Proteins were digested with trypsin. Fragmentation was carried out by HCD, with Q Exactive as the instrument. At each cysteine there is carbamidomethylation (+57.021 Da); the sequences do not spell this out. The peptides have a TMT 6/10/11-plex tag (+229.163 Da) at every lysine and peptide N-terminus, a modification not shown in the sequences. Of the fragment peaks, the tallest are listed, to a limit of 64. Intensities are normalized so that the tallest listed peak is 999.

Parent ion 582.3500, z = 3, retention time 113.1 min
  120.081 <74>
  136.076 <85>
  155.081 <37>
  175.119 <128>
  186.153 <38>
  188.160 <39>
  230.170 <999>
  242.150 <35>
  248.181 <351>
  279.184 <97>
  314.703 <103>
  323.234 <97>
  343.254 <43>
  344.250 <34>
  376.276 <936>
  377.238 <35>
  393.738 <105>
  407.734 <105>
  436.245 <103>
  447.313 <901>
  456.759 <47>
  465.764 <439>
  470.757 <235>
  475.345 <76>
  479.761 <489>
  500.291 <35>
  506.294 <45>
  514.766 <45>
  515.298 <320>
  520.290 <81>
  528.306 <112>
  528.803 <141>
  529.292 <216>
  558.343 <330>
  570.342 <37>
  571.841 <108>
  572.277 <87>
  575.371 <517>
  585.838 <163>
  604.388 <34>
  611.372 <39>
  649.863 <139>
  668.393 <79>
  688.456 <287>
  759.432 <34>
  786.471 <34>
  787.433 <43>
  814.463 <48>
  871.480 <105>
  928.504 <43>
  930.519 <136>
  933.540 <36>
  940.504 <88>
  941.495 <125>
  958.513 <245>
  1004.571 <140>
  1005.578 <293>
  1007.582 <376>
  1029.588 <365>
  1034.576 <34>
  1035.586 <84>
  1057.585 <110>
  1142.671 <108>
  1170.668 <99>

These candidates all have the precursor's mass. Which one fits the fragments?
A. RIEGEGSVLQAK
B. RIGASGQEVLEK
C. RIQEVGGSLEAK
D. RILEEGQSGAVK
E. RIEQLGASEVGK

Selected: A, RIEGEGSVLQAK.

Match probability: 0.99
Ions assigned: 230.170 [cleaved tag]; 376.276 [y1]; 447.313 [y2]; 575.371 [y3]; 479.761 [b7^2]; 1029.588 [a8]; 558.343 [y3-17]; 688.456 [y4]; 958.513 [b7]; 470.757 [b7-18^2]; 529.292 [b8^2]; 585.838 [b9^2]; 649.863 [b10^2]; 930.519 [a7]; 941.495 [b7-17]; 1057.585 [b8]; 1142.671 [a9]; 407.734 [b5^2]; 871.480 [b6]; 314.703 [b3^2]; 436.245 [b6^2]; 1170.668 [b9]; 940.504 [b7-18]; 520.290 [b8-18^2]; 668.393 [b4-17]; 814.463 [b5]; 611.372 [b3-17]; 242.150 [internal-LQ]; 786.471 [a5]